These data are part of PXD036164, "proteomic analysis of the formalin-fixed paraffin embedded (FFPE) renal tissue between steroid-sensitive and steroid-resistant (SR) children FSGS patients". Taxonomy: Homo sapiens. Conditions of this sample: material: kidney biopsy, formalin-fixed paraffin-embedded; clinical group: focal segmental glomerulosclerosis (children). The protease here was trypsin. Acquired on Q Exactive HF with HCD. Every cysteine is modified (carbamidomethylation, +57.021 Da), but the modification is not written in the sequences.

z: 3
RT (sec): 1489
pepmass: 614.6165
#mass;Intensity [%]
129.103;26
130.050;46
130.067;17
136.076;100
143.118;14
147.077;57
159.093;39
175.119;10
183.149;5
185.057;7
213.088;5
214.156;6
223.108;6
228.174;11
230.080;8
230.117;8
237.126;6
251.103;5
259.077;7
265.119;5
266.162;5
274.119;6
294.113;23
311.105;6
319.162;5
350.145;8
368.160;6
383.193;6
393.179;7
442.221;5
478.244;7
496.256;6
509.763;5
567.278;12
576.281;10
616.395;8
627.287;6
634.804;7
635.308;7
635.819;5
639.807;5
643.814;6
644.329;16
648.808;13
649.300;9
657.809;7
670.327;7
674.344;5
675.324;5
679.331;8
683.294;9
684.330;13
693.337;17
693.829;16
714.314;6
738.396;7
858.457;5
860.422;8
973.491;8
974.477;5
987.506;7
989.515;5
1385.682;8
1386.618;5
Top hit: ETHKPLGDWSYAYM(ox)Q
Chance of being right: 0.99
Chemical formula: C83H116N20O26S
Precursor error: +10.1 ppm
Matched intensity: 61%
Backbone bonds with an ion: 7 of 14
Protein's organism: Homo sapiens
Neutral mass: 1840.828 Da
Order not shown by the fragments: E1-H3, P5-S10
Ions assigned: 147.077 y1+, 294.113 y2+, 368.160 b3+, 496.256 b4+, 576.281 b10++, 657.809 b11++, 1385.682 b12+, 693.337 b12++, 130.050 y1-NH3+, 230.117 y2-CH4SO+, 393.179 y3-CH4SO+, 714.314 y6-CH4SO+, 213.088 b2-H2O+, 350.145 b3-H2O+, 478.244 b4-H2O+, 860.422 b8-H2O+, 567.278 b10-H2O++, 648.808 b11-H2O++, 649.300 b11-NH3++, 684.330 b12-H2O++, 223.108 internal-SY-CO, 251.103 internal-SY, 266.162 internal-HK, 274.119 internal-WS, 311.105 internal-YM(ox), 383.193 internal-PLGD, 136.076 Y immonium, 159.093 W immonium